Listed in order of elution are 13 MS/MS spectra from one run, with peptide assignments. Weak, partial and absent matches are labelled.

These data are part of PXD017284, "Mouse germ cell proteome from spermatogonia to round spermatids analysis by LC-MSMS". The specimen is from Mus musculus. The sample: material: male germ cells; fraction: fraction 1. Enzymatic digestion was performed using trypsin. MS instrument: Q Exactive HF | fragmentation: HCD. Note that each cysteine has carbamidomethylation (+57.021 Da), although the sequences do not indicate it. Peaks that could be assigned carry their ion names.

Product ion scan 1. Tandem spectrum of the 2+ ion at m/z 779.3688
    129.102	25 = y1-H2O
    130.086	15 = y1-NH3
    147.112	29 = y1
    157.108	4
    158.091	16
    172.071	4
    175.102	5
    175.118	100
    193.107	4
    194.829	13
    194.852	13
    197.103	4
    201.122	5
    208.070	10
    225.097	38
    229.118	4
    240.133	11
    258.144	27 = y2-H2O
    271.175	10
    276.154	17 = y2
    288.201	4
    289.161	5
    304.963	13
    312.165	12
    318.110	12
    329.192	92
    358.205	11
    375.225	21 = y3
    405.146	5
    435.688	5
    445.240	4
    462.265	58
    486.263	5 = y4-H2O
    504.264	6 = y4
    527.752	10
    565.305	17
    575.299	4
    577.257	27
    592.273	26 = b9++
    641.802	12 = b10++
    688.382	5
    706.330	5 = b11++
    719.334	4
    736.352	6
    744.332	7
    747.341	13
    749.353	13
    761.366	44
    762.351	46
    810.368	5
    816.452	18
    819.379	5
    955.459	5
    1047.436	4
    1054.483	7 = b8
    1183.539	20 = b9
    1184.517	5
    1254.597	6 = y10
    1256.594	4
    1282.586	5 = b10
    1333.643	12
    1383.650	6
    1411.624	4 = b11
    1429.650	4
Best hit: RM(+15.99)EELHNQEVQ(+0.98)K
Match probability: 40%

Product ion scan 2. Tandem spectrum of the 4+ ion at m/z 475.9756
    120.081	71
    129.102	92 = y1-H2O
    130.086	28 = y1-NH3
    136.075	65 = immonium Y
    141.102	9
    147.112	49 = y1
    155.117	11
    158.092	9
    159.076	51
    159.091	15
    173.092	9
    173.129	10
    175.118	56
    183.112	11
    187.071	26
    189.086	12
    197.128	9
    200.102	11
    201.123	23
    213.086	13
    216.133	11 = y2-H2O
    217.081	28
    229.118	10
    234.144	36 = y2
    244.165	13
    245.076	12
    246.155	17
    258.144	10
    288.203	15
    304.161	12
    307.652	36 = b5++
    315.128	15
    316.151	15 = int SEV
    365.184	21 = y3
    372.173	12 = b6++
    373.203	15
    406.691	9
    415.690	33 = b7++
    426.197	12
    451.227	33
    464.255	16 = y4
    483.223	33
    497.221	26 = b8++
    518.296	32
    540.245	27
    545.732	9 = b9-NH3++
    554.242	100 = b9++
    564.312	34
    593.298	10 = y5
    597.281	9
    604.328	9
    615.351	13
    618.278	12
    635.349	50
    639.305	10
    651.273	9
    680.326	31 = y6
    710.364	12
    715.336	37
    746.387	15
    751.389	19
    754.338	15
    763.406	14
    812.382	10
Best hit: RGREDESYNISEVMSK at M+1
Match probability: 99%
Cleavages seen: 11 of 15
Taxon: Mus musculus

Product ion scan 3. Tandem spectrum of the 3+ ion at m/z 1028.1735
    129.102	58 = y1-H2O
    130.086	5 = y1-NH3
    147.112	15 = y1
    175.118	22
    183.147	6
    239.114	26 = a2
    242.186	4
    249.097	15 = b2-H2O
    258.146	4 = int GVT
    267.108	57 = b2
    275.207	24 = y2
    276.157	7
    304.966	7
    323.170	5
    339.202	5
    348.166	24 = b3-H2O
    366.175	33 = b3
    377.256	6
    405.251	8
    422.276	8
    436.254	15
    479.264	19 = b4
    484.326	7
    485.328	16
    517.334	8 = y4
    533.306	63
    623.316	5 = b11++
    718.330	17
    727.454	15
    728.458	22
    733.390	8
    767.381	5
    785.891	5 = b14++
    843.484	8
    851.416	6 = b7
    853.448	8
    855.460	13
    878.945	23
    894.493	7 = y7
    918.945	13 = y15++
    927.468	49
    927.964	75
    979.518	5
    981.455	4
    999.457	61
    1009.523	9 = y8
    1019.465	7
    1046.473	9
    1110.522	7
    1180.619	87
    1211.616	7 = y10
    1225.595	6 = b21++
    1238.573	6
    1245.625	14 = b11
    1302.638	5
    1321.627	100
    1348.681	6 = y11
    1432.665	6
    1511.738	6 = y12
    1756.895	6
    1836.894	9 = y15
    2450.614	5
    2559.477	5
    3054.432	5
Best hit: HEVLKEN(+0.98)GVTHPIDYHTTDYVDEIKK at M+1
Match probability: 90%
Cleavages seen: 14 of 25
Taxon: Mus musculus

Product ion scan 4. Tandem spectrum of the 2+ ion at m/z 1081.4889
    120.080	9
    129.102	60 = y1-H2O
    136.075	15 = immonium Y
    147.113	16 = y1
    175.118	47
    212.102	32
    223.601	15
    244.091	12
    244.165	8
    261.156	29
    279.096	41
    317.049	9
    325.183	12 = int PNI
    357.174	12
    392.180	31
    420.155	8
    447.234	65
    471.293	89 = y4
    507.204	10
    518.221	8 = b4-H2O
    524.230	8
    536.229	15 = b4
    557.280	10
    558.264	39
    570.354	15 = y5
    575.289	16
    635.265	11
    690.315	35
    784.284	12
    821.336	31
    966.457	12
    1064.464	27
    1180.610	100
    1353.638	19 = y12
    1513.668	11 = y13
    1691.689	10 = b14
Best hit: KYEDICPSTHN(+0.98)MDVPNIK
Match probability: 75%

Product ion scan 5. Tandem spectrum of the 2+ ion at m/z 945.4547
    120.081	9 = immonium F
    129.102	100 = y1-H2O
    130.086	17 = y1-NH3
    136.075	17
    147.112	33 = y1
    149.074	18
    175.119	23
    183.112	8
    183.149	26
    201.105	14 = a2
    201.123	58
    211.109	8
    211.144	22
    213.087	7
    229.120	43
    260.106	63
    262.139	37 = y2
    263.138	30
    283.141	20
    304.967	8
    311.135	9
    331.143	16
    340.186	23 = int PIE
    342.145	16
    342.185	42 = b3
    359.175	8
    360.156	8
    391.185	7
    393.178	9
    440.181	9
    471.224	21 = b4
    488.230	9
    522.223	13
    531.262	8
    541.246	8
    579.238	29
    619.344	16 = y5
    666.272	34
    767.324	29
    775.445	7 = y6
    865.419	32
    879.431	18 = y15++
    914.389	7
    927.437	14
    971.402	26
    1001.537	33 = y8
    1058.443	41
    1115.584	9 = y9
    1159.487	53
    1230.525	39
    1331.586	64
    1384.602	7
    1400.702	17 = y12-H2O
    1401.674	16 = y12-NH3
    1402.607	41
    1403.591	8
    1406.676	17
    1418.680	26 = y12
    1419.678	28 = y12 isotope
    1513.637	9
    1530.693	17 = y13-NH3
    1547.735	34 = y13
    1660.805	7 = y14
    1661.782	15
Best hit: MPIESSENPERPFLDK at M+1
Match probability: 99%
Cleavages seen: 10 of 15
Taxon: Mus musculus

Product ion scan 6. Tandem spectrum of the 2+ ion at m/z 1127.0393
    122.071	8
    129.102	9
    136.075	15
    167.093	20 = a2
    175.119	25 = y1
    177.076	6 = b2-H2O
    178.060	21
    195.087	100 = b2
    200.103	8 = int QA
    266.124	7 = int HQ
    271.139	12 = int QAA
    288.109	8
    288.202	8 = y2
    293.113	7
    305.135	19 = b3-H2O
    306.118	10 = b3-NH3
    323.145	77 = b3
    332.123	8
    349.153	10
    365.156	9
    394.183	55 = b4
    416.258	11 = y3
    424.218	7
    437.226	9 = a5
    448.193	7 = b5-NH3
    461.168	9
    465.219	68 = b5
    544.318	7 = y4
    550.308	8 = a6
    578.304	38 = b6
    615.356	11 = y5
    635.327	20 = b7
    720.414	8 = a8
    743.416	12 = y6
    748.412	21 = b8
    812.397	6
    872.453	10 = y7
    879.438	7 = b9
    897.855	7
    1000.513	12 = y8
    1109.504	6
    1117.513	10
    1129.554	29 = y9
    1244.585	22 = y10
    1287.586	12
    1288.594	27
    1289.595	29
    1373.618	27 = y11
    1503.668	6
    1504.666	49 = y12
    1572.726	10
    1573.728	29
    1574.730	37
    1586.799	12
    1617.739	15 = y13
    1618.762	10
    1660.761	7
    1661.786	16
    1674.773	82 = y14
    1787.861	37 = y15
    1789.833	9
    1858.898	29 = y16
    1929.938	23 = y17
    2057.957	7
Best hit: GHQAALGLMEDEQEQAQQLR at M+1
Match probability: 99%
Cleavages seen: 18 of 19
Taxon: Mus musculus

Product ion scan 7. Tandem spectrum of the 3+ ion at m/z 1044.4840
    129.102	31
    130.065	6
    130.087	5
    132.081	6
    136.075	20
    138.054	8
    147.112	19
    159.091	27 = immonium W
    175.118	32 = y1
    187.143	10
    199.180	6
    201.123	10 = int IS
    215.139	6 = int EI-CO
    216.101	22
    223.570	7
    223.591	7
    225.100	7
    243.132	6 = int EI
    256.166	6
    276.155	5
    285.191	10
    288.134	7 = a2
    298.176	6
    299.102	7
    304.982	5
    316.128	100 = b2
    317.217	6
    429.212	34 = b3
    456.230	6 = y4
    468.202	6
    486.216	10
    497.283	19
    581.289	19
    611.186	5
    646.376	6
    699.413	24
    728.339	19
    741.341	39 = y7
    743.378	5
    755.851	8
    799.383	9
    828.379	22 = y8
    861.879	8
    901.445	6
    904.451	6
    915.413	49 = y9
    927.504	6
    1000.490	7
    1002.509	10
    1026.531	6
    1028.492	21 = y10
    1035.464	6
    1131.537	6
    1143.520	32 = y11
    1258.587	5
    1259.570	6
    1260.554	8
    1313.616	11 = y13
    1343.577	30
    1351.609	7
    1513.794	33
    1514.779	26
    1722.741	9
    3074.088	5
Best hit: WEIIAEDETKETENQGLDISSPGMSGHR at M+2
Match probability: 75%
Runners-up: WEIIAEDETKETEN(+0.98)QGLDISSPGMSGHR at M+1 (10%)
A deamidated peptide is hard to tell from a heavier isotope of the unmodified one.
Taxon: Mus musculus

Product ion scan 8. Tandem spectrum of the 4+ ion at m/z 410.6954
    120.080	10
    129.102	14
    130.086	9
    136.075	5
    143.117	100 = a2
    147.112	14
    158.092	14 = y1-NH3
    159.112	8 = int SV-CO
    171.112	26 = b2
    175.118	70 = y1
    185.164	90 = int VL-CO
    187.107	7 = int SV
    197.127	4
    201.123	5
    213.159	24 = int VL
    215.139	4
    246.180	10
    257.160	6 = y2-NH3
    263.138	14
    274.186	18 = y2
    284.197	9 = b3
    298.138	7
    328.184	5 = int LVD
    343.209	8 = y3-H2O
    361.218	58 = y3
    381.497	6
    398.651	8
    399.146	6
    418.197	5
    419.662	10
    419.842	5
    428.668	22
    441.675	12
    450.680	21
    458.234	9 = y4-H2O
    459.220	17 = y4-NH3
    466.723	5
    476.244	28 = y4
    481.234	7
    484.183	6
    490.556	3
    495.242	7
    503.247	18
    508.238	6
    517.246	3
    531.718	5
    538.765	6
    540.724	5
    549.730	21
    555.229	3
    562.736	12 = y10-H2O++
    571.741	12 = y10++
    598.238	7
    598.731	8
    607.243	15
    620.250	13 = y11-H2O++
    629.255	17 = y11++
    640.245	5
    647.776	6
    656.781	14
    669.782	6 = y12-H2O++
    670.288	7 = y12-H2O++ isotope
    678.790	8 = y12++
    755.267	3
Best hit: AVLVDLEPGTMDSVR plus a calcium ion in place of two protons (+37.947 Da), site not determined
Match probability: 90%

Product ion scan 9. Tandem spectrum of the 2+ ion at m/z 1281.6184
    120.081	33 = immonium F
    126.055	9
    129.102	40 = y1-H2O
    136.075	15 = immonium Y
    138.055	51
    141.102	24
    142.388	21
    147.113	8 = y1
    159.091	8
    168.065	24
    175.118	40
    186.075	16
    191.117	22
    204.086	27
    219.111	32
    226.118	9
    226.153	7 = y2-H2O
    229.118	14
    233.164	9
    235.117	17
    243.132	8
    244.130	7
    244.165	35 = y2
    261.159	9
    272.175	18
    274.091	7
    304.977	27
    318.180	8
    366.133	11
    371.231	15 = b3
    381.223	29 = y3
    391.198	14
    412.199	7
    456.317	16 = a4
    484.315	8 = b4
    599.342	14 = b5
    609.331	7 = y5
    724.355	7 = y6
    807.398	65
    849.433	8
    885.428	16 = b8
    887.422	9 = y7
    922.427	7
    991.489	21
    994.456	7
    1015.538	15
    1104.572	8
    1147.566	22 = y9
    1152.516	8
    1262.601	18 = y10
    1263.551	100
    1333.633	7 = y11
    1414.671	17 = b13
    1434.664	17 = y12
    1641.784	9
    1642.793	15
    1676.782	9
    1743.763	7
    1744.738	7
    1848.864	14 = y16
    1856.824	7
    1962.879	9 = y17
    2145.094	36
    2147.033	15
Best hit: KIEIDNGDELTADFLYDEVHPK at M+1
Match probability: 99%
Cleavages seen: 15 of 21
Taxon: Mus musculus

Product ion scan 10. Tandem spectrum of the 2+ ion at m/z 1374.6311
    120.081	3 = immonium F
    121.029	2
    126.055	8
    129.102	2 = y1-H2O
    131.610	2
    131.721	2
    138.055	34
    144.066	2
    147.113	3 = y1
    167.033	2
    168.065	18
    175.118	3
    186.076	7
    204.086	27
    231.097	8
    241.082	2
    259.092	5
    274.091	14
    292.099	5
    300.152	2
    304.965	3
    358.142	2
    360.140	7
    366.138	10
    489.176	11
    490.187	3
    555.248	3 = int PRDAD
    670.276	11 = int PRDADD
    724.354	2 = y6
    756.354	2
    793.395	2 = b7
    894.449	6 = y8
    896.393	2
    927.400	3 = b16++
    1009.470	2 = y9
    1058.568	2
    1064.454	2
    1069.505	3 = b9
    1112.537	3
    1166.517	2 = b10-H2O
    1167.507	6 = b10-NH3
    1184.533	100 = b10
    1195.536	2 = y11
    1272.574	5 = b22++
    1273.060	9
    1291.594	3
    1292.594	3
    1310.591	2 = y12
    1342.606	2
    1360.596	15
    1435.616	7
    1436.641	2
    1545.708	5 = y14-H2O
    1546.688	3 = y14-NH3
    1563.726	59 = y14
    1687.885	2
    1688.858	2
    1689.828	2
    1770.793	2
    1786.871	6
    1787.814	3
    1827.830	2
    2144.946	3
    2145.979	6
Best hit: RGFGFVEFEDPRDADDAVYELDGK at M+1
Match probability: 90%
Cleavages seen: 10 of 23
Taxon: Mus musculus

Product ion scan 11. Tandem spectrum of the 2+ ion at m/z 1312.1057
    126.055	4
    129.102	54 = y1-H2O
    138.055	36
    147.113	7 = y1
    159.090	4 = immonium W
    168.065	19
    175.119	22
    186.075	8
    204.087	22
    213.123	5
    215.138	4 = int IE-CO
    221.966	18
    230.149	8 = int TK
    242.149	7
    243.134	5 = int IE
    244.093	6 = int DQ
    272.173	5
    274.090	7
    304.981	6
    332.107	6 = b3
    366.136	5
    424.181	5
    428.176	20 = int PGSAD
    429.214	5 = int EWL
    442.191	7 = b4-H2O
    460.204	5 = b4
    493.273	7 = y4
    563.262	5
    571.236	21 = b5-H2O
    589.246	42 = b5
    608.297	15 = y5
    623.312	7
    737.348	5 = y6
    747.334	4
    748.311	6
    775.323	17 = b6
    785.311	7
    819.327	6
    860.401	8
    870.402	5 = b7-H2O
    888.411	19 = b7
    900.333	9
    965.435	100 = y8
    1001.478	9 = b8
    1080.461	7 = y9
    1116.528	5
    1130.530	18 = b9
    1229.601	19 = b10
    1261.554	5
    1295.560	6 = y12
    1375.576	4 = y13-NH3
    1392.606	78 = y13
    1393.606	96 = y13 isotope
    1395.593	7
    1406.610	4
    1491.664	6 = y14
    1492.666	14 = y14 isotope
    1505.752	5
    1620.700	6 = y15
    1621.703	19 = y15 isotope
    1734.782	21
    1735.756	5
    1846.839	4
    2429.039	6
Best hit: DDTKEWLIEVPGSADPMEDQFAK at M+2
Match probability: 99%
Cleavages seen: 15 of 22
Taxon: Mus musculus

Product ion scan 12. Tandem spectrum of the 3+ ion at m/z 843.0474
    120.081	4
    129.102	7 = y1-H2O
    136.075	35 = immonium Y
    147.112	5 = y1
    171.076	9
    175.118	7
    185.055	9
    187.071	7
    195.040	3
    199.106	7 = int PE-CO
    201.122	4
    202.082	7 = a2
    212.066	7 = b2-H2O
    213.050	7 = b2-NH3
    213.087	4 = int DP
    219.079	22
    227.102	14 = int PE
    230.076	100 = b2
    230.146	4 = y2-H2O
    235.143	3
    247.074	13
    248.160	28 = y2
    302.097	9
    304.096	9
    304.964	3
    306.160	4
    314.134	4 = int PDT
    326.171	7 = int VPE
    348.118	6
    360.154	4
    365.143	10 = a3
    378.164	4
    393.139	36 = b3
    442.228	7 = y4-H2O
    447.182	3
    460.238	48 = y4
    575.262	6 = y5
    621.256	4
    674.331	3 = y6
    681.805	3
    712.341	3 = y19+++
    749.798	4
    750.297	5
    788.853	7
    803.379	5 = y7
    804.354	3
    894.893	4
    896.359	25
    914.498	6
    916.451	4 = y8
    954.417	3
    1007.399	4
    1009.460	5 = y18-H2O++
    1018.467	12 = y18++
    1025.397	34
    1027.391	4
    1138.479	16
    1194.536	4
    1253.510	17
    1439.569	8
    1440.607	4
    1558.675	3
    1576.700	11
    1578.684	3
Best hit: DNYVPEVSALDQEIIEVDPDTK with a calcium ion in place of two protons (+37.947 Da) (unlocalised)
Match probability: 40%

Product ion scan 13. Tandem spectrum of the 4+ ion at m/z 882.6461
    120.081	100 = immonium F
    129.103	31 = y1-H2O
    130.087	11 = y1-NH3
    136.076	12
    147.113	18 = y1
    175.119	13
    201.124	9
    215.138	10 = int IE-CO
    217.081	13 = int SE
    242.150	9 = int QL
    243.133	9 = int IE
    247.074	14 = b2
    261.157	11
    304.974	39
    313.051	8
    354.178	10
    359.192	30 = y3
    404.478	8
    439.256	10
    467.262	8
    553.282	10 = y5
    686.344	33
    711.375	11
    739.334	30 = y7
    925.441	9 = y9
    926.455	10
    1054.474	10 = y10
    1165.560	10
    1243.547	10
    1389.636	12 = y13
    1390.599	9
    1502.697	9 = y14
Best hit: MN(+0.98)GQLNGFHEAFIEEGTFLFTSESVGEGHPDK at M+2
Match probability: 85%
Cleavages seen: 9 of 31
Taxon: Mus musculus